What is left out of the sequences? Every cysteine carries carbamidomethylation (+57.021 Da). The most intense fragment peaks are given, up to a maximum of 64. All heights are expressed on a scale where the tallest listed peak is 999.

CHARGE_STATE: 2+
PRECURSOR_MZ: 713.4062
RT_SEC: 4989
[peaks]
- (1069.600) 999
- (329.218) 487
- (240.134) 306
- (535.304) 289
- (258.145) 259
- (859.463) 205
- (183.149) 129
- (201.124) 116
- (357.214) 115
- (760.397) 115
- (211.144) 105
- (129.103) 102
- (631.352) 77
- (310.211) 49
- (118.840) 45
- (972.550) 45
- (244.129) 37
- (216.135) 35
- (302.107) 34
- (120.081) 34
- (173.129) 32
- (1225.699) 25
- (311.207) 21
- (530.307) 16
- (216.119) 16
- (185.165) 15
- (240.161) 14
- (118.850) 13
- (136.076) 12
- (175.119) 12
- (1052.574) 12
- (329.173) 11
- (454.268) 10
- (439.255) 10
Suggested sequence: ISGVPIVETLQNR
Probability correct: 0.99
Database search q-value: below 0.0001
Organism: Liquorilactobacillus hordei
Order taken from the database: I1-S2, L10-N12
Ions assigned:
- 173.129: a2
- 175.119: y1
- 183.149: int(PI-CO)
- 201.124: b2
- 211.144: int(PI)
- 240.134: b3-H2O
- 244.129: int(SGV)
- 258.145: b3
- 310.211: int(VPI)
- 329.218: a4
- 357.214: b4
- 439.255: int(PIVE)
- 454.268: b5
- 530.307: y4
- 535.304: y9^2
- 631.352: y5
- 760.397: y6
- 859.463: y7
- 972.550: y8
- 1052.574: y9-NH3
- 1069.600: y9
- 1225.699: y11

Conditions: Sample conditions: organism: Liquorilactobacillus hordei; strain: TMW 1.1822; material: whole culture cells; treatment: none (single culture); time: 10 hour; medium: water kefir medium. The proteins underwent trypsin digestion. Spectra were acquired by HCD fragmentation; the instrument was Q Exactive HF.